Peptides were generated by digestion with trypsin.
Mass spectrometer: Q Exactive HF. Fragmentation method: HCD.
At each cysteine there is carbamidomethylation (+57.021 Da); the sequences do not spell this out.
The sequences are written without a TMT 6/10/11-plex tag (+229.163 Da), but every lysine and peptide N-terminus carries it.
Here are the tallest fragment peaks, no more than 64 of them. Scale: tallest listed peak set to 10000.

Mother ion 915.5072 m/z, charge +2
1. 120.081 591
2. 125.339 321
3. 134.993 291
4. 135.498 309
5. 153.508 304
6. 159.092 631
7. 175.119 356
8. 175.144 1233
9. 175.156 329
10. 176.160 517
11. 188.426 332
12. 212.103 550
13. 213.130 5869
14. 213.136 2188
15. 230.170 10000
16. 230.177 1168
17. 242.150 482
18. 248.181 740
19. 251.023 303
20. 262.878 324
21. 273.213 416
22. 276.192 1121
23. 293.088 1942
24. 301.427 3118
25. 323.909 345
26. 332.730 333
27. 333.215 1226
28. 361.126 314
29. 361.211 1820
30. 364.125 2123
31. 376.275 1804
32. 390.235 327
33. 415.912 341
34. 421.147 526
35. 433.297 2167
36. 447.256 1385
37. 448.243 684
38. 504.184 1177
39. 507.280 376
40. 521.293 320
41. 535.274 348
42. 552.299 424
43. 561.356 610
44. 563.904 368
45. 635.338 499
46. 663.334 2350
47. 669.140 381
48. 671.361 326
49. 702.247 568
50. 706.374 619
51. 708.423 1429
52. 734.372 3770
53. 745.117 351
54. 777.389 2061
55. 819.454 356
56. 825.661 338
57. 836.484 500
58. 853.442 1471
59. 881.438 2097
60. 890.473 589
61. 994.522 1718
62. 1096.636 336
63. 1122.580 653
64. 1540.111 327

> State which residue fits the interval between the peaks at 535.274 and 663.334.
The two peaks differ by 128.060; this matches glutamine (Q), residue mass 128.059.

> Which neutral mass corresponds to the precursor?
1829.000 Da. Working: subtract the proton mass 1.00728 from the m/z, then multiply by 2.

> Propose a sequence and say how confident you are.
MSSQAFLQFQGK
Confidence in the match: 99%
Could also be: none close

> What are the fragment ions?
120.081 = Imm-F; 230.170 = whole tag; 333.215 = a1; 361.211 = b1; 376.275 = y1; 433.297 = y2; 448.243 = b2; 507.280 = a3; 535.274 = b3; 561.356 = y3; 635.338 = a4; 663.334 = b4; 706.374 = a5; 708.423 = y4; 734.372 = b5; 819.454 = y5-NH3; 836.484 = y5; 853.442 = a6; 881.438 = b6; 994.522 = b7; 1096.636 = y7; 1122.580 = b8

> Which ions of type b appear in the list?
b1, b2, b3, b4, b5, b6, b7 and b8.

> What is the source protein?
Ral GTPase-activating protein subunit alpha-1 (Ralgapa1, Q6GYP7), residues 595 to 606.

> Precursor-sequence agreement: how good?
The error is +4.8 ppm, given a calculated m/z of 915.5028.

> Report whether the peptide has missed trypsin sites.
No.